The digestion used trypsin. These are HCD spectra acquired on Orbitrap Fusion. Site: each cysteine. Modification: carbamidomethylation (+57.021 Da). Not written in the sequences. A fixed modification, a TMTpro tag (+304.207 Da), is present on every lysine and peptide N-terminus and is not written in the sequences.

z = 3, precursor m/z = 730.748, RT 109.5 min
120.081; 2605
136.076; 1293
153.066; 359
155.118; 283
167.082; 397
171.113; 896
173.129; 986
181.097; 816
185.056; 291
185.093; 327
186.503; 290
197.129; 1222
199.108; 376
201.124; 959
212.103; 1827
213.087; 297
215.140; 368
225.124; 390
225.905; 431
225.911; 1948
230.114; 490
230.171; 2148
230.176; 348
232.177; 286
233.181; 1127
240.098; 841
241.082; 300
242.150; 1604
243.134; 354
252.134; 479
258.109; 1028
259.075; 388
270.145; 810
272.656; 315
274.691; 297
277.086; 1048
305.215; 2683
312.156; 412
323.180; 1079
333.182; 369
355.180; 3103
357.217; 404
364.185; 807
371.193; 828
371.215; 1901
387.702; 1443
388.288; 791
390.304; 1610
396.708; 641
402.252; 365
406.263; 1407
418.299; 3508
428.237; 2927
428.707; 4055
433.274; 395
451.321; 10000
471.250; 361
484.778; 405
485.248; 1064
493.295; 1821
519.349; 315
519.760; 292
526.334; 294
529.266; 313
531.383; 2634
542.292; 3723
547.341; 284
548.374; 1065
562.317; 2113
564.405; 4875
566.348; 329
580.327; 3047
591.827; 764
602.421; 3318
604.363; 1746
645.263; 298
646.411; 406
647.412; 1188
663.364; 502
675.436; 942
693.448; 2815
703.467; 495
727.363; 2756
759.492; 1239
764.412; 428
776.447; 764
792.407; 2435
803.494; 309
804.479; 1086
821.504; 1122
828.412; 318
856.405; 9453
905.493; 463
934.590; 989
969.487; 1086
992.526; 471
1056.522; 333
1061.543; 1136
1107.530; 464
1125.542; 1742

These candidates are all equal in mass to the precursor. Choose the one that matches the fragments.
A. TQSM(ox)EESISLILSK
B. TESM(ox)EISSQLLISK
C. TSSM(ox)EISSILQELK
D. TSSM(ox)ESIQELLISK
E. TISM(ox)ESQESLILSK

TSSM(ox)EISSILQELK, choice C. Matched fragment ions of the b and y series: 3 for A, 2 for B, 12 for C, 7 for D and 5 for E.

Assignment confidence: 99%
Ion assignments:
* 451.321 = y1
* 564.405 = y2
* 693.448 = y3
* 821.504 = y4
* 934.590 = y5
* 406.263 = b1
* 493.295 = b2
* 580.327 = b3
* 727.363 = b4
* 856.405 = b5
* 969.487 = b6
* 1056.522 = b7
* 675.436 = y3-H2O
* 803.494 = y4-H2O
* 804.479 = y4-NH3
* 402.252 = y4-H2O++
* 562.317 = b3-H2O
* 663.364 = b4-CH4SO
* 792.407 = b5-CH4SO
* 905.493 = b6-CH4SO
* 992.526 = b7-CH4SO
* 1125.542 = b8-H2O
* 828.412 = a5
* 371.193 = internal LQE
* 305.215 = cleaved tag